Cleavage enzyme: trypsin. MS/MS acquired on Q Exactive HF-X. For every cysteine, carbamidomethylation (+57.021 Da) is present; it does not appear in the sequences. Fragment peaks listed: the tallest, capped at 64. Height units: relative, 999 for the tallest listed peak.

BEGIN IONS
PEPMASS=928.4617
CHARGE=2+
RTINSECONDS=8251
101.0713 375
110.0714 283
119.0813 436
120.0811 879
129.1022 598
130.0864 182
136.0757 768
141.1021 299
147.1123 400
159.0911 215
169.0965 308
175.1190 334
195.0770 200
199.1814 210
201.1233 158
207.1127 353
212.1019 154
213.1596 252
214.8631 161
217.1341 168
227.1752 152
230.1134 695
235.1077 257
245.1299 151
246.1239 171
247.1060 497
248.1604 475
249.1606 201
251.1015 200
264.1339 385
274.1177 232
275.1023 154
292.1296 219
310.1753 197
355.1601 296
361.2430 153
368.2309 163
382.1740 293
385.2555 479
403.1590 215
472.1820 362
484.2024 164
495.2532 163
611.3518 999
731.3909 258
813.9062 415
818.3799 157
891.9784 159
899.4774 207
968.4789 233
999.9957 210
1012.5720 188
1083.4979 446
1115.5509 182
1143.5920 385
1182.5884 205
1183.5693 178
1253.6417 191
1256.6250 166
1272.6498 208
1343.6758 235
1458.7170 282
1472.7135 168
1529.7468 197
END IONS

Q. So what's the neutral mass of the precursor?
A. That works out to 1854.909 Da: (m/z − 1.00728) × 2.

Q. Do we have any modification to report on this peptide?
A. Modifications to report: none.

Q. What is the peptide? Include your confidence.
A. TQPADAEMLEIYALYK
Conf.: 99%

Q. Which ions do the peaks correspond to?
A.
ion	m/z
y1	147.1123
y2	310.1753
y7	899.4774
y8	1012.5720
y9	1143.5920
y10	1272.6498
y11	1343.6758
y12	1458.7170
y13	1529.7468
y14 2+	813.9062
b2	230.1134
y1-H2O	129.1022
y1-NH3	130.0864
b2-H2O	212.1019
internal-PADA	355.1601
internal-PADAE	484.2024
immonium Q	101.0713
immonium Y	136.0757

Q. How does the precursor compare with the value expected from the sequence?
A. The deviation from the calculated m/z of 928.4610 is +0.8 ppm.